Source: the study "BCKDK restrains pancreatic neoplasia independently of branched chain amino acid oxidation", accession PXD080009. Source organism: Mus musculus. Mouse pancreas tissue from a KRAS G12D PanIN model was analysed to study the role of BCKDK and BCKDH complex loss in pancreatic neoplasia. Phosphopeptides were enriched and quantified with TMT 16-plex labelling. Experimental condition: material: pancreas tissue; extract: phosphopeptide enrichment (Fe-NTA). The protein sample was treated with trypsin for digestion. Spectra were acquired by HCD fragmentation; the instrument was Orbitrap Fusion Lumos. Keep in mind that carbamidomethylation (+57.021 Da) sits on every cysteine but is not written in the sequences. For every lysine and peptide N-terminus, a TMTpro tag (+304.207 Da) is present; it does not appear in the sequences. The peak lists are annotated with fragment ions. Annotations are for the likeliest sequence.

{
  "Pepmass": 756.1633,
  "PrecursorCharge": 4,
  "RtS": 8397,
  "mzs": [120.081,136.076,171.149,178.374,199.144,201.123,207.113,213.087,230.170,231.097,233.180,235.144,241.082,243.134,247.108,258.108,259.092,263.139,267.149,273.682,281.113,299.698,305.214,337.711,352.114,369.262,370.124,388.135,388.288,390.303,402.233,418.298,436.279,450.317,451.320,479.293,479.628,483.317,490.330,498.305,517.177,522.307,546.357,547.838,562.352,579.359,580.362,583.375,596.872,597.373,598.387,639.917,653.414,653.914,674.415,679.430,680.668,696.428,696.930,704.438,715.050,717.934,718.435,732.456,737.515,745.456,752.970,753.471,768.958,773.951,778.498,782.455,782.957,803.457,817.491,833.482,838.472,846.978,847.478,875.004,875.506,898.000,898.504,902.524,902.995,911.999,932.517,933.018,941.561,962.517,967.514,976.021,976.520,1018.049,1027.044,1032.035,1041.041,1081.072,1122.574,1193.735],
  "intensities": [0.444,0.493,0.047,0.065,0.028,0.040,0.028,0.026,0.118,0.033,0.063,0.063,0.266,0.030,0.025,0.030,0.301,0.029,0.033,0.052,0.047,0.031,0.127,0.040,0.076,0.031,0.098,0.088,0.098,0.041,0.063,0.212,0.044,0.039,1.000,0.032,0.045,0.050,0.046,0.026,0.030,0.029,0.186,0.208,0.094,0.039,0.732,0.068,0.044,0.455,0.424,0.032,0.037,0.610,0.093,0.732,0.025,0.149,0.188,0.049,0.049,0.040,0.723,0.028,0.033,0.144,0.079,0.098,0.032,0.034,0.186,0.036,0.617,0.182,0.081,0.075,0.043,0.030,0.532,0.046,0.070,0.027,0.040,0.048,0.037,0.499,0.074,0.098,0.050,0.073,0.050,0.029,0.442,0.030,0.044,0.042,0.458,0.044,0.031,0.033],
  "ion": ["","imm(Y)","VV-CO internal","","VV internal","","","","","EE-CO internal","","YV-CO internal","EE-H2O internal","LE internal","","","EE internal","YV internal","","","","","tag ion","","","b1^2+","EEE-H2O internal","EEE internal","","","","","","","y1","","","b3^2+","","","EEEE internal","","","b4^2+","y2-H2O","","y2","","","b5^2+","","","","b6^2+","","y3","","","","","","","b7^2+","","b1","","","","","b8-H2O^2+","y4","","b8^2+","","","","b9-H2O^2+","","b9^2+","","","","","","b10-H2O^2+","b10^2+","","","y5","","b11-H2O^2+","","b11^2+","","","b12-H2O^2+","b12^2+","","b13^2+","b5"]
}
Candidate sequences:
* KVEEVLEEEEEEYVVEK 99%
PTMs: only the fixed ones
Formula: C116[13C]21H220N22[15N]6O46
Calculated mass: 3020.6263 Da
Precursor error: -0.7 ppm
Cleavages seen: 15 of 16
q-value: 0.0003
Observed mass: 3020.624 Da
Residues whose order the peaks leave open: V2-E3